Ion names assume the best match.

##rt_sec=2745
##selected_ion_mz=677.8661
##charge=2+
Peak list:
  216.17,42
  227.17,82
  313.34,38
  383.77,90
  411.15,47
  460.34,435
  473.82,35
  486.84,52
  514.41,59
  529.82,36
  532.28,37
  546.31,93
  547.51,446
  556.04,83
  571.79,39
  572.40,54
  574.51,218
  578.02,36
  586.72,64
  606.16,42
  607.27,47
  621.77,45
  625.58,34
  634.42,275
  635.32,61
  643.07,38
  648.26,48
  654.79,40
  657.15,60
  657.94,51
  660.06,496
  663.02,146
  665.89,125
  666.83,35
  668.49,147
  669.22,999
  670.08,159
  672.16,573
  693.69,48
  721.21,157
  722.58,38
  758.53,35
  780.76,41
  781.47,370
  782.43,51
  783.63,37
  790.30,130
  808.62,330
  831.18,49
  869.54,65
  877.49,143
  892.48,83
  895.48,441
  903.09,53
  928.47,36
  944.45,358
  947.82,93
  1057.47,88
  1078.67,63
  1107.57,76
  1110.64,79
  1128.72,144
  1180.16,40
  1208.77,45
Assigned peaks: 460.34 [y4]; 547.51 [y5]; 634.42 [y6]; 781.47 [y7]; 944.45 [y8]; 1057.47 [y9]; 1128.72 [y10]; 227.17 [b2]; 574.51 [b5]; 808.62 [b7]; 895.48 [b8]; 1107.57 [b10]; 1208.77 [b11]; 1110.64 [y10-H2O]; 556.04 [y10-H2O 2+]; 877.49 [b8-H2O]; 546.31 [a5]; 669.22 [p-H2O 2+]; 635.32 [y6 iso1]; 782.43 [y7 iso1]
Best hit: LLALYFSSPDTK
Confidence: 99%
Modified residues: none
Precursor error: -0.3 ppm
Bond coverage: 9 of 11
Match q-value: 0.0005

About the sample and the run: Sample details: organism: Glycine max (soybean). The enzyme used for digestion was trypsin. MS instrument: LTQ Orbitrap. Fragment tolerance: 0.5 m/z.